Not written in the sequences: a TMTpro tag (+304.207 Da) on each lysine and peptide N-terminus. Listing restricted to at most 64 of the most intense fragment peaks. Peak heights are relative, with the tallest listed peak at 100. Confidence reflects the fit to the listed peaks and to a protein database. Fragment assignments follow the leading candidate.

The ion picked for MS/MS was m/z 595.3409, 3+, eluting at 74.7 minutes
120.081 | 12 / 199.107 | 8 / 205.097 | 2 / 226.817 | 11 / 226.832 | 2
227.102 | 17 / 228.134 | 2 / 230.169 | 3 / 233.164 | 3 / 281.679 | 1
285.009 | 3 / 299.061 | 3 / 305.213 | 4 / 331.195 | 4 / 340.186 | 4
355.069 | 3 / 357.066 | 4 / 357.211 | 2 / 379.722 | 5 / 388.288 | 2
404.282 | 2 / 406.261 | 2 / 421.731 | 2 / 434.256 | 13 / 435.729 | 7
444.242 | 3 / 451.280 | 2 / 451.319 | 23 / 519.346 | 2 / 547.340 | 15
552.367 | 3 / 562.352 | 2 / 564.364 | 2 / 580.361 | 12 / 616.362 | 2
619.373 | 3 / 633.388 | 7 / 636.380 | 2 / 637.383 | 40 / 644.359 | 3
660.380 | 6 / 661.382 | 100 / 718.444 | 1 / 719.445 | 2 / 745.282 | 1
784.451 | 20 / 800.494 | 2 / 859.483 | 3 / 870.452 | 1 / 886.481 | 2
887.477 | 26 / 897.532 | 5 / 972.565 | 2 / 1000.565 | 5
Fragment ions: 120.081 = imm. F, 199.107 = int PE-CO, 205.097 = int FG, 227.102 = int PE, 228.134 = int LN, 281.679 = y2-H2O^2, 305.213 = tag ion, 340.186 = int PEL, 406.261 = a1, 434.256 = b1, 451.319 = y1, 519.346 = a2, 547.340 = b2, 562.352 = y2-H2O, 580.361 = y2, 619.373 = y3-H2O, 633.388 = a3, 637.383 = y3, 644.359 = b3-NH3, 661.382 = b3, 784.451 = y4, 859.483 = a5, 870.452 = b5-NH3, 887.477 = b5, 897.532 = y5, 972.565 = a6, 1000.565 = b6
Call: ELNPELFGEK
Confidence: 0.99
Modifications: only the fixed ones | Formula: C69[13C]14H132N14[15N]4O24 | Bonds covered: 8 of 9 | Measured neutral mass: 1783.001 Da

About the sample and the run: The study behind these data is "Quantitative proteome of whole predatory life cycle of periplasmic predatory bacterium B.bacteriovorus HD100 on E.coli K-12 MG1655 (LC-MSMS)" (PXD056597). The material is from Bdellovibrio bacteriovorus HD100. Sample conditions: strain: HD100 and K-12 MG1655; material: cell pellet; genotype: wild type; medium: Ca/HEPES buffer. The sample was digested using trypsin. For these measurements the instrument was Orbitrap Fusion Lumos.